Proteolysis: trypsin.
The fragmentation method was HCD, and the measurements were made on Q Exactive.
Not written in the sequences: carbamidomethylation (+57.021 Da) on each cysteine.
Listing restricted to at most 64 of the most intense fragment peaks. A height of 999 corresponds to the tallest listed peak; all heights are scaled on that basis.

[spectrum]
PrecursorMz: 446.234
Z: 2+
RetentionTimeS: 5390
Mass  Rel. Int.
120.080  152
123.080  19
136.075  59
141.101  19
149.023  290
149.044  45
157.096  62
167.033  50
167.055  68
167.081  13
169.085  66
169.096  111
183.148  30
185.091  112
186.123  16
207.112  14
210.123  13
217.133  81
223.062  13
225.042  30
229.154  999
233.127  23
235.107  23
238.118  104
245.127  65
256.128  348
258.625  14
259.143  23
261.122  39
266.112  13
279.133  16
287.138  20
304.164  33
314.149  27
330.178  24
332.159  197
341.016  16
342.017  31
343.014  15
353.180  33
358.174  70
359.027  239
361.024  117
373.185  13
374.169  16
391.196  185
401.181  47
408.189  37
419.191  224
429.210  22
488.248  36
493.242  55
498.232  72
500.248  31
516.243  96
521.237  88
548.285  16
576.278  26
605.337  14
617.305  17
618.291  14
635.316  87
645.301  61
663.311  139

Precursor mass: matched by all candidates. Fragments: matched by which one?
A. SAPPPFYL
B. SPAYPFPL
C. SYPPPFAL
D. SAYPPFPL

B, that is, SPAYPFPL. Matched b and y ion counts: 2 for A, 6 for B, 0 for C and 4 for D.

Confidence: 95%
Ions assigned:
  120.08 immonium F
  136.08 immonium Y
  141.10 internal-PA-CO
  157.10 a2
  167.08 b2-H2O
  169.10 internal-PA
  185.09 b2
  207.11 internal-AY-CO
  217.13 internal-PF-CO
  229.15 y2
  233.13 internal-YP-CO
  235.11 internal-AY
  238.12 b3-H2O
  245.13 internal-PF
  256.13 b3
  261.12 internal-YP
  332.16 internal-PAY
  391.20 a4
  401.18 b4-H2O
  408.19 internal-YPF
  419.19 b4
  429.21 internal-PAYP
  488.25 a5
  498.23 b5-H2O
  516.24 b5
  576.28 internal-PAYPF
  635.32 a6
  645.30 b6-H2O
  663.31 b6